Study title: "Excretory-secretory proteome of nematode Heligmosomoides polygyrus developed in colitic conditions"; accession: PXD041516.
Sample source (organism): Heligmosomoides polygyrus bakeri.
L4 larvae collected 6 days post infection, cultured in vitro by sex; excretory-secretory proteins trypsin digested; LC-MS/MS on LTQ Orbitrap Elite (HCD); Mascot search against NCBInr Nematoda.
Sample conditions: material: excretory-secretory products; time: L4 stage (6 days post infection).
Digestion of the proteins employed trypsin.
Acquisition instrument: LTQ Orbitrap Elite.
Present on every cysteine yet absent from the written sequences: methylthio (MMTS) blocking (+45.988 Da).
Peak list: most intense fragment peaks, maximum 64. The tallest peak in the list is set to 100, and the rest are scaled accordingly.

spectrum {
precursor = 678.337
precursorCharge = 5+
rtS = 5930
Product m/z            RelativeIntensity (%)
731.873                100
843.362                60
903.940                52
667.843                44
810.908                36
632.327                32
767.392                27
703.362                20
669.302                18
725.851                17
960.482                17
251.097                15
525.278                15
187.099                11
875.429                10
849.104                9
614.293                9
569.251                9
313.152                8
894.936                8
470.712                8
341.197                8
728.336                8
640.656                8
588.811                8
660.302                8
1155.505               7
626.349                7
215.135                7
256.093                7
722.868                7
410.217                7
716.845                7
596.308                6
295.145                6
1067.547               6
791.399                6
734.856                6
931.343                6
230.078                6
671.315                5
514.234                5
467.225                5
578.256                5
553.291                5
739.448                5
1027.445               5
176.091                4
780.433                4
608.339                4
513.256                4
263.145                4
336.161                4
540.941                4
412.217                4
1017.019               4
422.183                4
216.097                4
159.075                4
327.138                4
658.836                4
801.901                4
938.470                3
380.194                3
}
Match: HIESFGGDPSQVTLIGESAGAASATSHLAAPGSHK, probability 99%
Modified residues: none
Chemical formula: C145H227N43O51
Calculated mass: 3386.6491 Da
Explained intensity: 83%
Bonds covered: 24 of 34
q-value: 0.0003
Species: Heligmosomoides polygyrus
Annotation: 159.075 int(SA) | 216.097 int(SQ) | 230.078 int(GGD) | 263.145 y5 2+ | 313.152 int(PSQ) | 336.161 b6 2+ | 380.194 b3 | 410.217 y4-H2O | 412.217 int(PSQV) | 422.183 b8 2+ | 467.225 b4 | 470.712 b9 2+ | 525.278 y5 | 540.941 y18 3+ | 553.291 y11 2+ | 569.251 b11-H2O 2+ | 578.256 b11 2+ | 588.811 y12 2+ | 614.293 b5 | 626.349 int(PSQVTL) | 632.327 y13 2+ | 640.656 y21 3+ | 658.836 y14-H2O 2+ | 667.843 y14 2+ | 671.315 b6 | 703.362 y15 2+ | 722.868 y16-H2O 2+ | 725.851 b14-H2O 2+ | 728.336 b7 | 731.873 y16 2+ | 734.856 b14 2+ | 767.392 y17 2+ | 780.433 y8 | 791.399 b15 2+ | 801.901 y18-H2O 2+ | 810.908 y18 2+ | 843.362 b8 | 849.104 y27 3+ | 875.429 y19 2+ | 894.936 y20-H2O 2+ | 903.940 y20 2+ | 960.482 y21 2+ | 1017.019 y22 2+ | 1027.445 b10 | 1067.547 y23 2+ | 1155.505 b11